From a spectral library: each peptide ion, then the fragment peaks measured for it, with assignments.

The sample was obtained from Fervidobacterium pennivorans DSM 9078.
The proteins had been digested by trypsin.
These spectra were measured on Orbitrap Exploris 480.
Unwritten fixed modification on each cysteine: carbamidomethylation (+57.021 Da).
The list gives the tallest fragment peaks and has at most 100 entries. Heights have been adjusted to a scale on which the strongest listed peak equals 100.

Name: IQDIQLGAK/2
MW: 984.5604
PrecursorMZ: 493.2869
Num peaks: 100
120.081 91
120.091 5
129.102 49 y1-18
130.033 3
130.086 13 y1-17
131.118 59
136.076 40
147.113 26 y1
152.070 4
157.096 5
158.093 3
159.011 4
160.043 7
169.032 3
171.112 3 int LG
175.087 3
175.119 16
176.020 42
178.017 3
178.053 30
179.054 2
183.149 3
185.092 9
194.030 11
197.128 5
199.072 2
200.139 4 y2-18
201.005 3
201.124 11 y2-17
208.095 11
210.025 12
212.017 4
212.041 37
214.037 3
214.155 6 a2
216.097 3 int QD-28
218.149 8 y2
225.124 20 b2-17
226.084 3
226.559 30
227.065 3
229.118 8 int DI
236.041 3
242.150 33 b2
242.181 4
244.093 10 int QD
246.180 3
260.041 53
260.199 3
275.172 37 y3
276.020 3
276.102 11
276.171 5
279.100 3
280.109 3
283.109 2
283.142 12
312.154 4
340.151 8 b3-17
347.229 3
353.183 3
357.176 35 b3
388.255 37 y4
427.739 30 y8-18^2+
456.255 7
467.230 4
468.206 11
470.264 3 b4
475.768 3
484.779 7 precursor-17^2+
485.233 4 int QDIQ
498.303 5
499.289 15 y5-17
500.284 6
516.315 19 y5
519.275 3
526.277 4
527.279 12
530.327 6
581.288 5 b5-17
585.295 5
598.313 5 b5
629.398 22 y6
630.412 11
638.316 4
698.384 4
708.366 3
716.384 5
725.370 4
726.387 3
739.367 3
744.424 100 y7
794.435 2
811.465 3
829.469 2
854.474 8 y8-18
855.457 48 y8-17
857.469 3
872.484 43 y8
882.450 2
Match confidence: 99%

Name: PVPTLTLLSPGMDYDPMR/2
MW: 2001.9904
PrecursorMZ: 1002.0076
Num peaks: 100
129.102 6
133.061 10
136.075 11 imm Y
147.113 6
159.076 6
169.133 20 a2
171.113 8
175.119 34 y1
181.097 9
187.071 9
197.128 13 b2
198.087 8
199.108 10
201.124 8
216.097 6
226.552 24
227.067 6
228.133 6
229.117 7
242.150 12
244.093 60
274.102 12
286.140 15
294.181 11 b3
297.156 16
300.156 5
310.176 11
311.172 9
312.195 8
317.145 7
327.129 7
329.183 8
341.145 11
345.139 28
357.177 8
373.173 12
387.198 85
395.229 15 b4
396.223 5
397.247 5
403.212 46 y3
407.156 14
407.228 6
413.241 9 int PTLT
416.214 13
420.224 8
421.212 9
424.258 9
425.239 11
426.193 7
438.234 14
442.263 7
444.209 25
473.167 6
479.258 5
490.192 53
490.292 6
499.231 5
502.223 7
508.203 17
508.313 12 b5
524.308 7
526.324 8 int PTLTL
527.227 6
529.300 6
539.282 6
551.320 14
557.296 9
603.276 16
638.350 7
656.366 5
681.299 9 y5
712.362 100
733.354 5
778.445 11
825.452 11
859.334 7
907.489 10
926.493 34
983.536 5
1025.577 16
1043.395 7
1060.413 9
1070.549 26
1081.442 50 y9
1153.633 10
1168.472 42 y10
1169.453 21
1170.501 6
1281.559 27 y11
1283.650 25
1321.718 19
1328.705 6
1394.641 14 y12
1446.728 33
1448.706 7
1495.687 18 y13
1522.783 6
1559.814 16
1806.884 11 y16
Match confidence: 90%

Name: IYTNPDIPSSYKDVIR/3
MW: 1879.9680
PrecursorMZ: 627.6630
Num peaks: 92
120.081 4
129.066 4
129.102 7
136.076 60 imm Y
147.114 1
157.096 1 int PS-28
171.076 2
172.071 1
175.118 7 y1
181.061 2
183.112 2
185.092 5 int PS
185.128 1
188.103 3 int TN-28
195.079 2
198.088 3 int TN-18
199.072 2
201.124 3
212.103 8 int NP
213.087 43 int PD
215.139 1
216.098 18 int TN
226.552 17
237.124 2 int YT-28
247.108 3 int YT-18
249.160 47 a2
265.086 1
265.117 5 int YT
277.154 17 b2
298.176 6 int IPS
310.104 2
326.171 16 int PDI
327.129 5 int NPD
327.170 1
360.191 4 b3-18
361.150 3 int YTN-18
378.201 4 b3
379.161 1 int YTN
387.272 7 y3
411.152 2
412.221 1
428.178 5 int TNPD
440.216 3 int NPDI
440.747 2 y7^2+
463.918 5
474.230 2 b4-18
484.263 2 y8^2+
490.582 4
494.273 4
496.242 1
502.299 6 y4
504.287 1
513.266 2
523.785 1 y9-18^2+
524.243 2
532.790 30 y9^2+
541.263 1
580.300 1
583.974 1
589.334 12 y10^2+
593.341 1
630.394 4 y5
646.846 2 y11^2+
669.284 1
678.319 1
686.344 2
687.311 2
695.372 26 y12^2+
701.839 1
704.332 1 b6
752.388 3 y13^2+
754.388 1
777.359 1
793.460 5 y6
794.435 3
799.389 1 b7-18
802.913 2 y14^2+
803.411 3 y14^2+ iso1
808.428 3
809.418 1
812.388 3
827.468 1
880.484 5 y7
881.467 1
890.456 2
967.516 11 y8
1046.569 4 y9-18
1047.553 4 y9-17
1064.572 100 y9
1177.648 8 y10
1292.687 4 y11
1389.739 8 y12
Match confidence: 99%

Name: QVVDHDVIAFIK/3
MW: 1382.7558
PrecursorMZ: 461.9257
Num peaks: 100
120.081 100 imm F
129.102 72 y1-18
130.065 4
130.086 32 y1-17
136.075 8
147.113 43 y1
155.118 6
159.092 4
162.091 4
172.072 7
173.128 24
175.119 23
182.129 7
183.113 39
183.148 15
186.123 3
187.109 4
191.118 4 int AF-28
197.128 4
200.139 11 a2
201.123 6
207.113 10
210.124 3 b2-18
211.106 4 b2-17
211.143 4
215.139 5
217.080 5
218.061 3
219.113 7 int AF
226.119 4
226.553 11
228.134 4 b2
233.165 6
235.108 6
240.134 4
251.151 4
253.093 10 int DH
260.197 15 y2
262.140 6
267.144 6
275.208 4
281.142 7 b5-18^2+
289.096 7
302.663 4
332.195 5 int IAF
338.656 27 b6-18^2+
352.162 3 int VDH
368.118 5 int DHD
372.198 6
374.192 3
388.193 10 b7-18^2+
399.223 3 int DVIA
407.266 7 y3
416.297 3
424.218 9 b4-18
439.189 3
439.762 6
444.732 6 b8-18^2+
445.192 4
446.180 20
448.768 9
455.921 5 precursor-18^3+
467.185 7 int VDHD
471.330 7
471.773 8 y8^2+
478.303 16 y4
480.243 5
480.752 4
505.316 4
529.285 7 y9^2+
550.335 3
566.252 5
578.824 5 y10^2+
579.317 3
591.386 10 y5
604.340 4
613.349 12
643.854 3
651.311 4
658.423 7
662.297 4
676.309 5 b6-18
677.291 17 b6-17
678.285 6
690.455 4 y6
691.396 3
748.380 5
749.397 3
750.374 5
759.472 18
775.374 4 b7-18
776.357 12 b7-17
805.484 9 y7
809.364 5
889.443 4 b8-17
896.530 11
897.521 6
959.494 5 b9-18
960.491 5 b9-18 iso1
1225.691 4
Match confidence: 99%

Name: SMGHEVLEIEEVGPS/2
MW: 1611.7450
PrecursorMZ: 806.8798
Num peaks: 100
120.081 7
127.086 22 int GP-28
129.102 21
136.076 7
143.118 4
147.113 4
155.081 32 int GP
158.092 2
159.091 2
171.113 3
175.119 17
181.097 2
183.113 2
183.149 2
185.092 4 y2-18
187.144 2
195.089 2 int GH
199.182 3
201.123 2
203.103 100 y2
215.138 2
226.531 3
226.561 17
230.113 22
232.118 6
242.114 20 y3-18
243.137 5
245.095 36
259.092 7 int EE
260.124 49 y3
272.135 3
315.203 6
340.149 2
359.193 7 y4
372.177 4 int EIE
377.150 2
385.164 2 a4
387.207 2
404.172 2
410.201 3
413.159 5 b4
431.223 2
442.196 3
471.240 2
474.200 20
492.243 3
498.742 2 b9^2+
514.269 2
542.201 17 b5
550.268 3
563.266 4 b10^2+
578.261 8
613.278 5 a6
615.257 2
623.257 2 b6-18
641.269 23 b6
676.297 2
692.314 4
711.437 2
726.357 4 a7
736.335 3
743.378 3
746.365 2
754.352 22 b7
771.364 3
772.350 4
776.389 3
778.417 4
779.432 4
788.391 13
789.376 32
798.399 2
855.396 3 a8
856.413 2
864.414 2
865.394 5 b8-18
883.396 46 b8
904.464 2
907.457 2
961.478 6
968.481 3 a9
978.462 4 b9-18
996.482 24 b9
998.468 3
1012.448 2
1036.481 2
1049.575 3
1107.526 4
1125.524 21 b10
1135.574 2
1188.617 2
1226.570 3 a11
1236.553 4 b11-18
1254.566 24 b11
1325.643 2 a12
1335.631 3 b12-18
1353.630 12 b12
1355.645 3
1410.670 7
1411.649 7
Match confidence: 99%